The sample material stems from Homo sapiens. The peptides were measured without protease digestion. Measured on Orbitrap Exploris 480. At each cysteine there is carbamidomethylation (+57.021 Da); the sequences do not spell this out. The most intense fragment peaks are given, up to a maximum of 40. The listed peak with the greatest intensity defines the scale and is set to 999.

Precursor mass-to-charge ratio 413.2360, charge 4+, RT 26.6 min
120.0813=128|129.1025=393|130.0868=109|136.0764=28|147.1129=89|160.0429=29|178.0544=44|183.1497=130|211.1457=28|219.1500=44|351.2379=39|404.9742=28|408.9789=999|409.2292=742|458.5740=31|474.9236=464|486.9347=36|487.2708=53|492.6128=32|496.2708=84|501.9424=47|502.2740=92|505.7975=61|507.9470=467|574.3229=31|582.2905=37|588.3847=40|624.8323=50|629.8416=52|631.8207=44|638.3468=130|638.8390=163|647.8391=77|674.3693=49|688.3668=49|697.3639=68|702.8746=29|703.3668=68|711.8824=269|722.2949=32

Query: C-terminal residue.
K, that is, lysine.

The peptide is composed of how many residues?
Peptide length = 13 residues.

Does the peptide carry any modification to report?
No.

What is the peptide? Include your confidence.
#1 KVFERCELARTLK	0.99

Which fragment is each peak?
imm. F: 120.0813
y1-H2O+: 129.1025
y1-NH3+: 130.0868
y1+: 147.1129
b2-NH3+: 211.1457
y6++: 351.2379
parent-NH3++++: 408.9789
parent-NH3++++ M+1: 409.2292
y11+++: 474.9236
b12+++: 501.9424
y12+++: 507.9470
y5+: 588.3847
y10++: 638.3468
y11-H2O++: 702.8746
y11-NH3++: 703.3668
y11++: 711.8824

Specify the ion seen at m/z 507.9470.
The peak at m/z 507.9470 is assigned to y12+++, which represents the last 12 residues (VFERCELARTLK), charge 3+.